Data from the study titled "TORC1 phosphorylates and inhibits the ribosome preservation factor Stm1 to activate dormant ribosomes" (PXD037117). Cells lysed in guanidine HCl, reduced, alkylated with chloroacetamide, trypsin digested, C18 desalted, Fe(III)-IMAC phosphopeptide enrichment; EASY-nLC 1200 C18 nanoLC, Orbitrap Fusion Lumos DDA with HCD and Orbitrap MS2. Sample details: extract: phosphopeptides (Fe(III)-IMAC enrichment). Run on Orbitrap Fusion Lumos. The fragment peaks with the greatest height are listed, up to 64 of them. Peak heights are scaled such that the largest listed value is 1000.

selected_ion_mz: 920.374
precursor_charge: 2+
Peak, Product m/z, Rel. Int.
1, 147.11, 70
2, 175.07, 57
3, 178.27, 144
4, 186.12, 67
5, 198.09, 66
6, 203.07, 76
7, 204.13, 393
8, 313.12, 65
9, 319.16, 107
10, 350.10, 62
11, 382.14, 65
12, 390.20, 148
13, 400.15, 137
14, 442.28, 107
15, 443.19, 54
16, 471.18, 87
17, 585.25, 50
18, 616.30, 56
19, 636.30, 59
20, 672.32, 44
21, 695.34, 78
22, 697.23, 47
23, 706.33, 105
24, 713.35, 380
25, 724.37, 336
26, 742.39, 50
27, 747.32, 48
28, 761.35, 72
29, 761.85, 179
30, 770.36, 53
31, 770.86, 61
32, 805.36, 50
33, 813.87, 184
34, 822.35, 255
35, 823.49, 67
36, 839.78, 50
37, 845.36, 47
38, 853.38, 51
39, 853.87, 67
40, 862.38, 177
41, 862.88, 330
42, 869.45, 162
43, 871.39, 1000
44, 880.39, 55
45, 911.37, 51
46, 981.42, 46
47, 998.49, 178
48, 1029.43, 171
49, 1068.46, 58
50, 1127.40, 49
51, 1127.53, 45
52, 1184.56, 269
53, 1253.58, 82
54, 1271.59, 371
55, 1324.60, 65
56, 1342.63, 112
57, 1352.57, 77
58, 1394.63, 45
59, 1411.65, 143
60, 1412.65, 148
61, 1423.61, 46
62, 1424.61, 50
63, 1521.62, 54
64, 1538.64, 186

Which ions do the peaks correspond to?
y1 147.11
y2 204.13
y3 319.16
y4 390.20
y6 616.30
y7 713.35
y8 869.45
y9 998.49
y10 1127.53
y11 1184.56
y12 1271.59
y12²⁺ 636.30
y13 1342.63
b2 203.07
b10 1127.40
y2-H2O 186.12
y7-H2O 695.34
y12-H2O 1253.58
y13-H2O 1324.60
y14-H3PO4 1411.65
y14-H3PO4²⁺ 706.33
y15-H3PO4²⁺ 770.36
y16-H3PO4²⁺ 813.87
b3-H2O 313.12
b4-H3PO4 400.15
b5-H3PO4 471.18
b10-H3PO4 1029.43
b13-H3PO4 1352.57
b14-H3PO4 1423.61
b15-H3PO4 1538.64
a2 175.07
parent-H3PO4²⁺ 871.39
parent-H2O²⁺ 911.37
y15-H3PO4²⁺ M+1 770.86
y14-H3PO4 M+1 1412.65
b14-H3PO4 M+1 1424.61

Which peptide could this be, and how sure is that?
DSQS(ph)ASGEERPPEADGK
Assignment confidence: 0.99
Could also be: nothing close

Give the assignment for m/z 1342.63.
It is y13 at m/z 1342.63: the last 13 residues (ASGEERPPEADGK), charge 1+.

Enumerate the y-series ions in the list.
y1, y2, y3, y4, y6, y7, y8, y9, y10, y11, y12 and y13.